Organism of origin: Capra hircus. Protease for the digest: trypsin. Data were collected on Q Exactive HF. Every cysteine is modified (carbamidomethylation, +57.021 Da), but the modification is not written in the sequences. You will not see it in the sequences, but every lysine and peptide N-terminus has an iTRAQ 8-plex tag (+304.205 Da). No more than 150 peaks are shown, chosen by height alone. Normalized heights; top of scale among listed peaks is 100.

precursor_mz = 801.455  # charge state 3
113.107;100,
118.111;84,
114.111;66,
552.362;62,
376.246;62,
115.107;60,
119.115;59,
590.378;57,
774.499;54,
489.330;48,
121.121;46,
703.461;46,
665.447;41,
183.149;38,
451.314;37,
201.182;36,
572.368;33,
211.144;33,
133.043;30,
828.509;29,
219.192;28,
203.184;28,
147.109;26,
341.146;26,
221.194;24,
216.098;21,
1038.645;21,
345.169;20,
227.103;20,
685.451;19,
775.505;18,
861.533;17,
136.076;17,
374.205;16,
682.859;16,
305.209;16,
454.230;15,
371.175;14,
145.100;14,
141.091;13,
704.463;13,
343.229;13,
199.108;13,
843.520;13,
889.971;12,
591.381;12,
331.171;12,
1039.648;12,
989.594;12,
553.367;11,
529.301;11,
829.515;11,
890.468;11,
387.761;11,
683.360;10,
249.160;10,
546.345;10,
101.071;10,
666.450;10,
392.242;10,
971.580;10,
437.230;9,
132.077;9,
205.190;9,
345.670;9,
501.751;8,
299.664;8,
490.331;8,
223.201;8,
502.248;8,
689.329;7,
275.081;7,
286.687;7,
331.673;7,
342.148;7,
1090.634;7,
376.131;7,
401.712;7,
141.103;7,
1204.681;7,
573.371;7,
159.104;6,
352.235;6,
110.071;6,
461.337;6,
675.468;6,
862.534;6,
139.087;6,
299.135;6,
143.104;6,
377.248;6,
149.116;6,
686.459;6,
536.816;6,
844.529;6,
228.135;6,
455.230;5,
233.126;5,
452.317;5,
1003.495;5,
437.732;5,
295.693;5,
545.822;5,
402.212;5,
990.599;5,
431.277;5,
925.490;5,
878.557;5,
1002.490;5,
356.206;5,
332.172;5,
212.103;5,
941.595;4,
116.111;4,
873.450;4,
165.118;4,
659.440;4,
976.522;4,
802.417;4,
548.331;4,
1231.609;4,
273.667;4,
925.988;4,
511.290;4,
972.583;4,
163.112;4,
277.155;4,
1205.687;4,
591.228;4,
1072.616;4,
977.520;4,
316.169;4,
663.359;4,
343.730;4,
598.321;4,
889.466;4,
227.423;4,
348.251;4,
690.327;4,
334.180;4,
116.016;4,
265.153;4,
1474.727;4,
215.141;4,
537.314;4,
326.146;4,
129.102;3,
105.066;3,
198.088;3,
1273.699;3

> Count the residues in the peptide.
Length: 16 residues.

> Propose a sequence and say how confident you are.
1. AITIASQTNCPLYITK (prob. 0.99)

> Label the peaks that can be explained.
101.071 = imm(Q), 113.107 = reporter, 114.111 = reporter, 115.107 = reporter, 116.111 = reporter, 118.111 = reporter, 119.115 = reporter, 121.121 = reporter, 133.043 = imm(C(cam)), 136.076 = imm(Y), 183.149 = internal PL-CO, 198.088 = internal SQ-H2O, 211.144 = internal PL, 216.098 = internal SQ, 249.160 = internal LY-CO, 275.081 = internal NC, 277.155 = internal LY, 305.209 = cleaved tag, 348.251 = a1, 371.175 = internal CPL, 374.205 = internal PLY, 376.246 = b1, 377.248 = b1 isotope, 451.314 = y1, 452.317 = y1 isotope, 461.337 = a2, 489.330 = b2, 490.331 = b2 isotope, 552.362 = y2, 553.367 = y2 isotope, 572.368 = b3-H2O, 573.371 = b3-H2O isotope, 590.378 = b3, 591.381 = b3 isotope, 665.447 = y3, 666.450 = y3 isotope, 675.468 = a4, 685.451 = b4-H2O, 686.459 = b4-H2O isotope, 703.461 = b4, 704.463 = b4 isotope, 774.499 = b5, 775.505 = b5 isotope, 828.509 = y4, 829.515 = y4 isotope, 843.520 = b6-H2O, 844.529 = b6-H2O isotope, 861.533 = b6, 862.534 = b6 isotope, 941.595 = y5, 971.580 = b7-H2O, 972.583 = b7-H2O isotope, 989.594 = b7, 990.599 = b7 isotope, 1038.645 = y6, 1039.648 = y6 isotope, 1072.616 = b8-H2O, 1090.634 = b8, 1204.681 = b9, 1205.687 = b9 isotope

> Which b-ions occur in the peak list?
b1, b2, b3, b4, b5, b6, b7, b8 and b9.